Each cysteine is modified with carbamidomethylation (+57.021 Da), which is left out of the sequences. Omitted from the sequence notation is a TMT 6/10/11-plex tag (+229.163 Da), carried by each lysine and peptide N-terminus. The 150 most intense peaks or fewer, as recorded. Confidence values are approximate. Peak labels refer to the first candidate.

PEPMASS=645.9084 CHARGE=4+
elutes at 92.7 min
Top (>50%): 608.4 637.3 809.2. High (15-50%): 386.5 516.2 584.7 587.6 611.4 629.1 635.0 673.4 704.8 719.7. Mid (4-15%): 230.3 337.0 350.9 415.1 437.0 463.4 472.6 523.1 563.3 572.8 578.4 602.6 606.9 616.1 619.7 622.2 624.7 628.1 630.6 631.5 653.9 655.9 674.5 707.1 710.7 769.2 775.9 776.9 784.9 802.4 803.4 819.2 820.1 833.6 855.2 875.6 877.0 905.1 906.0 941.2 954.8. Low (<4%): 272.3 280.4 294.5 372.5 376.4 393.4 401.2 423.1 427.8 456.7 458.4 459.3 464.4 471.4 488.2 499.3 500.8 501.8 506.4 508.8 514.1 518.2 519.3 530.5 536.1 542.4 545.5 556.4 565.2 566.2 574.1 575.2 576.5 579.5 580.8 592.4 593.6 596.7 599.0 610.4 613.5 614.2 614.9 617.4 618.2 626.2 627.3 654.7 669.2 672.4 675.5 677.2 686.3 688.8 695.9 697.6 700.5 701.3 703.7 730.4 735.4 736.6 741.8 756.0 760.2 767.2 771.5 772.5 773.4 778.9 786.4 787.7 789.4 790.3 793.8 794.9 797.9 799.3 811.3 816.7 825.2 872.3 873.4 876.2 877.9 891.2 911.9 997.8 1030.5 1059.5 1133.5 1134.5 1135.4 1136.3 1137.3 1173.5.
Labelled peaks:
y1	376.4
b3^2	386.5
b4^2	437.0
y2	463.4
y2 13C	464.4
b5^2	472.6
y5^2	516.2
b6^2	523.1
y6^2	572.8
y3	576.5
b7^2 or b1	587.6
b8-H2O^2	629.1
y4	673.4
y4 13C	674.5
y8^2	704.8
b9-H2O^2	710.7
b9^2	719.7
y9^2	769.2
y11^2	855.2
y12^2	906.0
y13^2	941.2
b11^2	954.8
y14^2	997.8
What it could be:
  KLATATETYIKPISK (high, 99%)
Mass error: -1.1 ppm | Bond coverage: 13 of 14 | From protein: Unconventional myosin-Va (MYO5A, Q9Y4I1) | Residues: 379-393 | Protein's organism: Homo sapiens

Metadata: This one is from Homo sapiens. Recorded for this sample: run type: fraction series; material: hiPSC-derived pancreatic endocrine cells and adult pancreatic islets (mixed in TMT pool); extract: basic pH reversed-phase peptide fraction. Proteins were cut into peptides with trypsin. Acquisition: CID on Orbitrap Fusion. MS2 resolution: low (0.5 m/z tolerance).